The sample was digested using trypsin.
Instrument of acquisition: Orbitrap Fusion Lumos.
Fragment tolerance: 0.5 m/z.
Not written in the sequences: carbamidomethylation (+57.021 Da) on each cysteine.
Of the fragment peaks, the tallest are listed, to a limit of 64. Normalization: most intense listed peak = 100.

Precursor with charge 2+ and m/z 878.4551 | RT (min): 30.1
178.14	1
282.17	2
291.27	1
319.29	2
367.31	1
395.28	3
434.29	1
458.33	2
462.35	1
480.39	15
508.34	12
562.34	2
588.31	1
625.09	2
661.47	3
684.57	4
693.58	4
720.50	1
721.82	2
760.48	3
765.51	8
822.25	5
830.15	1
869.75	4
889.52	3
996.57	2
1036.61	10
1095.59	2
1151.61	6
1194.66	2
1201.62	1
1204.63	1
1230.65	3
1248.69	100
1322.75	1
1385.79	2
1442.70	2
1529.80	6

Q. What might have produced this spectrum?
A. ILSGHPDFEVVQATSR
Chance of being right: 99%

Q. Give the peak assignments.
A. y4 434.29, a5 480.39, b5 508.34, y5 562.34, y6 661.47, y12-H2O^2+ 684.57, y12^2+ 693.58, y7 760.48, y14^2+ 765.51, y15^2+ 822.25, parent-H2O^2+ 869.75, y8 889.52, b9 996.57, y9 1036.61, b10 1095.59, y10 1151.61, b11 1194.66, y11-H2O 1230.65, y11 1248.69, b12 1322.75, y12 1385.79, y14 1529.80

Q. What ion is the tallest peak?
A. Peak at m/z 1248.69, assigned y11: the last 11 residues (PDFEVVQATSR), charge 1+.

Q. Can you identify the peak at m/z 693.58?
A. Peak at m/z 693.58, assigned y12^2+: the last 12 residues (HPDFEVVQATSR), charge 2+.